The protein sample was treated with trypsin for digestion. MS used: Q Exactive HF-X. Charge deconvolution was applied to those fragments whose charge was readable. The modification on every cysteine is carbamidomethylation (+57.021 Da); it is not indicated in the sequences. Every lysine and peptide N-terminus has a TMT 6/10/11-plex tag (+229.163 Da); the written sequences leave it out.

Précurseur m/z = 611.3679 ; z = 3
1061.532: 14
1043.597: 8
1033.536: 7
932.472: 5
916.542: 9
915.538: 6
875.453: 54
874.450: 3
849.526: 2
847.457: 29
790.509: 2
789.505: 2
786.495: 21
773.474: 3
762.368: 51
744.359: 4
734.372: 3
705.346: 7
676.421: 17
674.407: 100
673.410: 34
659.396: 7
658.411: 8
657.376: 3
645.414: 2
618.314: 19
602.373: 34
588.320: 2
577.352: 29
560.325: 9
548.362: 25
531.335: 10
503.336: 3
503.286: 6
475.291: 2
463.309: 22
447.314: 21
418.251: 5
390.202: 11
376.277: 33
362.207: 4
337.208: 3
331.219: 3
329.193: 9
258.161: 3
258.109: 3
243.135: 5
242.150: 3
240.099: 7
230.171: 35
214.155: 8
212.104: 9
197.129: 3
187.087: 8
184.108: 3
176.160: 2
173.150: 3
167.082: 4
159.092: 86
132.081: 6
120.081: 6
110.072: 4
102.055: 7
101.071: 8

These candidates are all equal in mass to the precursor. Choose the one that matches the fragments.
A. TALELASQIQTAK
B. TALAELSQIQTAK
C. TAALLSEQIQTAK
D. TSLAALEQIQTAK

D, sequence TSLAALEQIQTAK. How many b and y ions match? 8 for A, 8 for B, 9 for C and 13 for D.

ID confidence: high, 99%
Ion assignments: 101.071 immonium Q | 102.055 immonium E | 230.171 cleaved tag | 331.219 b1 | 376.277 y1 | 418.251 b2 | 447.314 y2 | 503.336 a3 | 531.335 b3 | 548.362 y3 | 602.373 b4 | 645.414 a5 | 658.411 y4-H2O | 659.396 y4-NH3 | 673.410 b5 | 676.421 y4 | 786.495 b6 | 789.505 y5 | 790.509 y5 isotope | 915.538 b7 | 1043.597 b8